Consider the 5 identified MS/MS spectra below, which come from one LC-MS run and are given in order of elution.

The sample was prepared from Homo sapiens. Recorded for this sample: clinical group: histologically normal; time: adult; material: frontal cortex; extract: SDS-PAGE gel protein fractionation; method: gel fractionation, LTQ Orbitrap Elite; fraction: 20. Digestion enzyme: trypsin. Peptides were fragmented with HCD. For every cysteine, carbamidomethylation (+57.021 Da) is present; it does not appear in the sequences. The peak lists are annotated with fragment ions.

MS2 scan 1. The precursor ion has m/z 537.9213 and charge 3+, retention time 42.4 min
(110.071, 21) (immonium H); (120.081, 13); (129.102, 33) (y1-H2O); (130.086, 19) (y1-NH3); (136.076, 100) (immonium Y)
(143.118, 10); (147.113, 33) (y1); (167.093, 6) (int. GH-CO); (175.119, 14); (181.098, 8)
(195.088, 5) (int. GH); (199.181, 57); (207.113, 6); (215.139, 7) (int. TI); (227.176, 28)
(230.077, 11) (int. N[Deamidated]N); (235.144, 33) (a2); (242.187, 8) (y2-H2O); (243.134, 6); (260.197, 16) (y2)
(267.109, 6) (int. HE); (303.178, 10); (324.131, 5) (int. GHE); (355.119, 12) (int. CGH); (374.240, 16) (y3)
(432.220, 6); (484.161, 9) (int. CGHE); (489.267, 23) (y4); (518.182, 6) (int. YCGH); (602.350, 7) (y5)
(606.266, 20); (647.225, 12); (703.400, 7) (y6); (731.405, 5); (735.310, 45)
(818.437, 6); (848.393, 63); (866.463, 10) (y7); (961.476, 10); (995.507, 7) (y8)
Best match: VYCGHEYTIN[Deamidated]NLK
Estimated probability: 90%
Not ruled out: VYCGHEYTINN[Deamidated]LK (confidence 10%)

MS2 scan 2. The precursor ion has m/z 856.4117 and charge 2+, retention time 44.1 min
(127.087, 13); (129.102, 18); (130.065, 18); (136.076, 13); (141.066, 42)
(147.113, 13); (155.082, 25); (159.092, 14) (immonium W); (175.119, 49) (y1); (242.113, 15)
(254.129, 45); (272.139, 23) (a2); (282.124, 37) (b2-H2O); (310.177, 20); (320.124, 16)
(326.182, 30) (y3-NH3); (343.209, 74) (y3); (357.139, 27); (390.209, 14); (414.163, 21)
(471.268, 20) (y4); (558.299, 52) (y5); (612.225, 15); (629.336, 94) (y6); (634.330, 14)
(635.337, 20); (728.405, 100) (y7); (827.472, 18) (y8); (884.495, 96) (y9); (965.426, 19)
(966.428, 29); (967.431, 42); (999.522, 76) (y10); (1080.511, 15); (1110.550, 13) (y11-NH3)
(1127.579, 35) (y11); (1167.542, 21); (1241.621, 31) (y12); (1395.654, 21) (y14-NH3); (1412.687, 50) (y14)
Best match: [Acetyl]-AWGNNQDGVVASQPAR
Estimated probability: 99%

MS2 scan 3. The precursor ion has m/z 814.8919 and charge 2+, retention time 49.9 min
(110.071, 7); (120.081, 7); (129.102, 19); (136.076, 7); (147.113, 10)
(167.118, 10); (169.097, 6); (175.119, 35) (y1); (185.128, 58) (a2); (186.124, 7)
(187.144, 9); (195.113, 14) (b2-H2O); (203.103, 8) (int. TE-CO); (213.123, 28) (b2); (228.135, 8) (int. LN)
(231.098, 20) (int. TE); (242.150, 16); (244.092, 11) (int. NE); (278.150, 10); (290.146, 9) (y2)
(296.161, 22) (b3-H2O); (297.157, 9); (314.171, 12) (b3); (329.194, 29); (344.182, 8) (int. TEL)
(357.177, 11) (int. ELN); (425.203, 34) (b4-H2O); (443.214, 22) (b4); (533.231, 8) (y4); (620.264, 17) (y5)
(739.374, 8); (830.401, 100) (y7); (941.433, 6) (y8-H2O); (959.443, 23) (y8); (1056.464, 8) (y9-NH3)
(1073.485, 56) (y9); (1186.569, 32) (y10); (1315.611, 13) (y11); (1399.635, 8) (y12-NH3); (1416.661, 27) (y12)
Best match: [Acetyl]-AVTELNEPLSNEDR
Estimated probability: 99%

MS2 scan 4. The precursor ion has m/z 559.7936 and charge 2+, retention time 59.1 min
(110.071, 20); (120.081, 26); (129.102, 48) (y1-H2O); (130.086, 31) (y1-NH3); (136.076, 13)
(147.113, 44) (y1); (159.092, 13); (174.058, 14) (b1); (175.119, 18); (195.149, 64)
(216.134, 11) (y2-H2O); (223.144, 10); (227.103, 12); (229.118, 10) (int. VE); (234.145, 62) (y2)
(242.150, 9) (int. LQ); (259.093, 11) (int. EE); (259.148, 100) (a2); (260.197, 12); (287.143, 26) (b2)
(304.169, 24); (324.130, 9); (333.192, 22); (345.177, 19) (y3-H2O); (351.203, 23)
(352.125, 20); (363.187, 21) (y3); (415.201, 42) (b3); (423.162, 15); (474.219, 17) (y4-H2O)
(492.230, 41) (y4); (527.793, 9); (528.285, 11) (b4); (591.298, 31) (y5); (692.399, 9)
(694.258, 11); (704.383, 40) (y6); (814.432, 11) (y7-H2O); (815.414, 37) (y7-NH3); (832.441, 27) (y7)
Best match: [Acetyl]-MLQLVEESK
Estimated probability: 99%

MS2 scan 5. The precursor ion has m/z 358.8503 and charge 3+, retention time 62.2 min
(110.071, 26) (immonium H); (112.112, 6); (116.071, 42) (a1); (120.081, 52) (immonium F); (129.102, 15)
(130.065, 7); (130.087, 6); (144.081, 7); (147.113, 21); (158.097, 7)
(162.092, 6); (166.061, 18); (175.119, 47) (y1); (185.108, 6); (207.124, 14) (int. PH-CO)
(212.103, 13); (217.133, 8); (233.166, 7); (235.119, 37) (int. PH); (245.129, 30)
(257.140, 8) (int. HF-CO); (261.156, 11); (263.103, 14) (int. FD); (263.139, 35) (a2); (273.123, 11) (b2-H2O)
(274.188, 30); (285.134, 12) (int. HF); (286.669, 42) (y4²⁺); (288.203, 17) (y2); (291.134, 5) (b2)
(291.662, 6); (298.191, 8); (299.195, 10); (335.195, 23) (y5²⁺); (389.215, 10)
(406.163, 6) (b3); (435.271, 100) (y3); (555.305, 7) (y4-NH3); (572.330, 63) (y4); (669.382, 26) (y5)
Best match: [Acetyl]-TFDPHFLR
Estimated probability: 99%